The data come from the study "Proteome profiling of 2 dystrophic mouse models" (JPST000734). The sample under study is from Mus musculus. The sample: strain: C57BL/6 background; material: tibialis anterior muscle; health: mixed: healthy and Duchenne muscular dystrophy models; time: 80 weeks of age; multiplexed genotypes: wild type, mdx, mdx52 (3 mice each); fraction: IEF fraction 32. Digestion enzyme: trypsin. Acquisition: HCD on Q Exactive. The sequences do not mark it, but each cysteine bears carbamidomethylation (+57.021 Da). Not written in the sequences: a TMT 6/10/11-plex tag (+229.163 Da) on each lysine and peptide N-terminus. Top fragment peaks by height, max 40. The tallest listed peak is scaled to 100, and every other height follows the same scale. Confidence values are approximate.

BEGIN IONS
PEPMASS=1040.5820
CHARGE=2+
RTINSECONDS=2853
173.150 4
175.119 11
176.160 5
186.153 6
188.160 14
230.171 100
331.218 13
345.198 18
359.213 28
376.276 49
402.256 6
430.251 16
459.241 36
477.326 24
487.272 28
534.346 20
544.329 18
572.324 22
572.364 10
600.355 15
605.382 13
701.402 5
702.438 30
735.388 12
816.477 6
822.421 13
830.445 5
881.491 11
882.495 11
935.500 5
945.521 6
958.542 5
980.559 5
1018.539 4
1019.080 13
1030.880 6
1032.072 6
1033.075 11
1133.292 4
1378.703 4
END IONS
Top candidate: DGGIYSLTVENPAGTK
Estimated probability: 90%
Mods: only the fixed ones | Chemical formula: C86[13C]8H152N20[15N]2O30 | Calculated mass: 2079.1254 Da | Matched intensity: 62% | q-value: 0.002
Marked peaks: whole tag = 230.171, b1 = 345.198, y1 = 376.276, b3 = 459.241, y2 = 477.326, y3 = 534.346, a4 = 544.329, b4 = 572.324, y4 = 605.382, y5 = 702.438, b5 = 735.388, y6 = 816.477, b6 = 822.421, b7 = 935.500, y7 = 945.521, b8-H2O = 1018.539, b11 = 1378.703